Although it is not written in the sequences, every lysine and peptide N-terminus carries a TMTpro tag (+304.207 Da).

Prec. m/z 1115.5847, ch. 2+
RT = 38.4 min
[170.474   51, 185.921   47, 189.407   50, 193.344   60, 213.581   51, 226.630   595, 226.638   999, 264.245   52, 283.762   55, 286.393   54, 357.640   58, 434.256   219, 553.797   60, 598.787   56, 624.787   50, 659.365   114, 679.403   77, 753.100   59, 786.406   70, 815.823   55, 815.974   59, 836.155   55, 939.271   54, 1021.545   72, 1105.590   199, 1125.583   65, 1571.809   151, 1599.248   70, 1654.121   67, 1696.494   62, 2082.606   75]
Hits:
1. EPQPSGPQPSGGAGGGGGK (confidence 60%)
2. something unlisted (confidence 40%)
Measured neutral mass: 2229.155 Da
Fragment ions:
m/z 434.26: b1
m/z 659.37: b3
m/z 679.40: y5
m/z 786.41: y16^2
m/z 1105.59: y11
m/z 1125.58: b8
m/z 1571.81: y16

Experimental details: The sample analysed here came from Mus musculus. Conditions of this sample: material: tibialis anterior muscle; fraction: 54. Proteins were cut into peptides with trypsin. Run on Orbitrap Exploris 480, fragmented with HCD.